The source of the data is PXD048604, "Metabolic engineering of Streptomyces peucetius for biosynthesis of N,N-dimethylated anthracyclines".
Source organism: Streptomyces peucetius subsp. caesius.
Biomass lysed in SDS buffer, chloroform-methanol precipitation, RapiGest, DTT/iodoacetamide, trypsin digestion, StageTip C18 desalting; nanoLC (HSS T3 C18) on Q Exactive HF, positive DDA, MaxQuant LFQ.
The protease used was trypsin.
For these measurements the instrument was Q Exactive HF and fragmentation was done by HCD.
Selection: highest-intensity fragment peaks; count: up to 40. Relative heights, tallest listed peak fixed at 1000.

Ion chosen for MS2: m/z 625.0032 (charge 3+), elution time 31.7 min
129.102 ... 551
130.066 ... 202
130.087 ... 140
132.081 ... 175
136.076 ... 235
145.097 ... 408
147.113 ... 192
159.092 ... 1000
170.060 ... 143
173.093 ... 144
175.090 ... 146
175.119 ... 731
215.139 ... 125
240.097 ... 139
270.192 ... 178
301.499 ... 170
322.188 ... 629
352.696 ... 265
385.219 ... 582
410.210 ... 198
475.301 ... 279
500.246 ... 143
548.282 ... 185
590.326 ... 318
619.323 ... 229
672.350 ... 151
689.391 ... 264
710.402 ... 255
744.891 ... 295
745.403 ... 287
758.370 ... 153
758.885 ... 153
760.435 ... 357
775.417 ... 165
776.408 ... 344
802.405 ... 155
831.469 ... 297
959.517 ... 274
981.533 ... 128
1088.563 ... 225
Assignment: RLN(deam)DVVVKEDRPEFR 99%
Molecular formula: C81H133N25O26; Backbone bonds with an ion: 8 of 14; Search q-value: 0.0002
Fragment ions: [(175.119, "y1+"), (270.192, "b2+"), (322.188, "y2+"), (352.696, "y5++"), (385.219, "b3+"), (410.210, "y6++"), (500.246, "b4+"), (548.282, "y4+"), (619.323, "parent-NH3+++"), (744.891, "y12++"), (776.408, "b13++"), (802.405, "y13++")]